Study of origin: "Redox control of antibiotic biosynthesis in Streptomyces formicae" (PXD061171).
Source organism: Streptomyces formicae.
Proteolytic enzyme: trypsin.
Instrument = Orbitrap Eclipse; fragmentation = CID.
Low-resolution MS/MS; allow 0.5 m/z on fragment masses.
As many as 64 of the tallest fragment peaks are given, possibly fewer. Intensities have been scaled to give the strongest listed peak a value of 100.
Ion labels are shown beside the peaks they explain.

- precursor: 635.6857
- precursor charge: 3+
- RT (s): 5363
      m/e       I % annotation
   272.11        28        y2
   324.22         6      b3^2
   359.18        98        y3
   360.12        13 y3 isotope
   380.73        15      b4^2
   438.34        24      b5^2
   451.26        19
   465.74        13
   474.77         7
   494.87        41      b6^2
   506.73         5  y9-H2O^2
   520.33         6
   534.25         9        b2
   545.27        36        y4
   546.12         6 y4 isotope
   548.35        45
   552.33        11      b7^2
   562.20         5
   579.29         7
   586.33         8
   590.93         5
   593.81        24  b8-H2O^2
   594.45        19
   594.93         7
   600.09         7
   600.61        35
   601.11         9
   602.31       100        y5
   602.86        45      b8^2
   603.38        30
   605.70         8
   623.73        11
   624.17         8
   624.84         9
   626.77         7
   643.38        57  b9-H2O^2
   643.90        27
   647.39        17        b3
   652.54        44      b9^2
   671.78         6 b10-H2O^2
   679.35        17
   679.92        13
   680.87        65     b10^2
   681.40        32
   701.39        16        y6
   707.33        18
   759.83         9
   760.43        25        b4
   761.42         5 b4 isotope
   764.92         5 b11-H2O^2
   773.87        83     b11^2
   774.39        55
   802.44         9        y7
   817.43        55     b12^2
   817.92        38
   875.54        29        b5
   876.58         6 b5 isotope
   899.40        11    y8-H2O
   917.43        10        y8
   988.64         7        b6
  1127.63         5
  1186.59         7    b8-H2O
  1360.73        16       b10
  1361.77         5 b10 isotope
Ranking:
* [TMTpro]-TQLLDLDTVGWSPR [0.99]
Elemental formula: C79[13C]7H138N20[15N]2O26 | Theoretical neutral mass: 1904.0328 Da | Bonds covered: 11 of 13